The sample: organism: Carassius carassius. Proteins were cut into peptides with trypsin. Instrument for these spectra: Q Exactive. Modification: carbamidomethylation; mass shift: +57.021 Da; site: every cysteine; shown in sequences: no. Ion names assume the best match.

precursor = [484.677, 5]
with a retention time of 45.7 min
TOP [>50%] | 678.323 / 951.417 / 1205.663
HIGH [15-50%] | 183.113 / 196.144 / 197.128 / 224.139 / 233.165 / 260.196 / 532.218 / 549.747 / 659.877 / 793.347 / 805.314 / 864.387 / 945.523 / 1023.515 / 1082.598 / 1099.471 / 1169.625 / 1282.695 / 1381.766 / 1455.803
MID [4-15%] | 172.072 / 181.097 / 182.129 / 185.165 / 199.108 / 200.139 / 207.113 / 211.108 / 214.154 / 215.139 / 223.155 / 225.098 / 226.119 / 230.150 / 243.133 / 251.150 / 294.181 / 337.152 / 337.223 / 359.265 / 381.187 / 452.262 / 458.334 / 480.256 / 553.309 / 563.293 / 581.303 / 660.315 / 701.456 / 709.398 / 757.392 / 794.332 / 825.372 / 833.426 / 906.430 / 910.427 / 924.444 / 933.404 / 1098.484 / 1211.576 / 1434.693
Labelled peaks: 260.196 [y2+ +IK], 359.265 [y3+ +V], 458.334 [y4+ +V], 196.144 [y5+++ +K], 701.456 [y6+ +D], 945.523 [y8+ +ED], 1169.625 [y10+ +SH], 1282.695 [y11+ +I], 1381.766 [y12+ +V], 211.108 [b2-NH3+], 381.187 [b4-H2O+], 480.256 [b5-H2O+], 581.303 [b6-H2O+], 709.398 [b7-H2O+], 200.139 [a2+]
What it could be:
1. QVGNVTKPTIVISHEDDKVVIK - good, 90%
Elemental formula: C107H183N29O34 | Matched intensity: 21% | Bonds covered: 9 of 21 | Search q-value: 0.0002 | Measured neutral mass: 2418.349 Da
Likely also present: QILFSADERMDK (3+, m/z 484.91): 678.323 [y5+], 793.347 [y6+], 864.387 [y7+], 951.417 [y8+], 1098.484 [y9+], 1211.576 [y10+]